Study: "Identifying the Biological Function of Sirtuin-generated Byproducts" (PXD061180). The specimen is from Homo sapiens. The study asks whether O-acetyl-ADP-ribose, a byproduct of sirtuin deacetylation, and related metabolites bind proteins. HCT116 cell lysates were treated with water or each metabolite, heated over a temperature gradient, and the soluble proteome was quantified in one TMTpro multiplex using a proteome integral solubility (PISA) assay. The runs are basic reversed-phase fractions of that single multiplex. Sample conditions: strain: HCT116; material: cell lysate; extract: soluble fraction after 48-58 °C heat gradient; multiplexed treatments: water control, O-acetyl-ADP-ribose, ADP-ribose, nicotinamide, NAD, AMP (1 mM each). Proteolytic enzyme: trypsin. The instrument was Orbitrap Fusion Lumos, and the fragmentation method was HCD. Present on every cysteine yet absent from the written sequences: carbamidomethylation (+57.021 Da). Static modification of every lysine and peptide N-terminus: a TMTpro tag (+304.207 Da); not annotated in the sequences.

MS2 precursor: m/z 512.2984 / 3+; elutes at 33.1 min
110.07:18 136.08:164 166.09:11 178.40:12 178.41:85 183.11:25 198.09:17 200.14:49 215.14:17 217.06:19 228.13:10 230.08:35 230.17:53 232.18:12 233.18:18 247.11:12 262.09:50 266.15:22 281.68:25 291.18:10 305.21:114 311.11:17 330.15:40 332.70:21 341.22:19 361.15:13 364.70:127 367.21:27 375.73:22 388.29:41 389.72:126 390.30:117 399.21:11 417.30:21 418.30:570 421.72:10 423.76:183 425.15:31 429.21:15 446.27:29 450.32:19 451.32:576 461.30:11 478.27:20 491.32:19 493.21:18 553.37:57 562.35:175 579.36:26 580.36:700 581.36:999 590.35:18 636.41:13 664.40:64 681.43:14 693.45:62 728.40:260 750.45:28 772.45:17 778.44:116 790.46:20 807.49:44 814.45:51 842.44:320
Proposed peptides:
1. IYM(+15.99)NLEK (prob. 0.99)
Calculated mass: 1533.8722 Da
Matched intensity: 78%
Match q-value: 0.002
Source protein: 26S proteasome non-ATPase regulatory subunit 1 (PSMD1, Q99460)
Location: 204-210
Species: Homo sapiens
Order not fixed by the main ion series: none
Explained peaks:
imm(Y) 136.08
internal NL-CO 200.14
internal NL 228.13
internal M(+15.99)N 262.09
y2-H2O++ 281.68
whole tag 305.21
internal YM(+15.99) 311.11
a1 390.30
b1 418.30
internal YM(+15.99)N 425.15
y1 451.32
a2 553.37
y2-H2O 562.35
y2 580.36
b2 581.36
b3-CH4SO 664.40
y3 693.45
b3 728.40
b4-CH4SO 778.44
y4-NH3 790.46
y4 807.49
a4 814.45
b4 842.44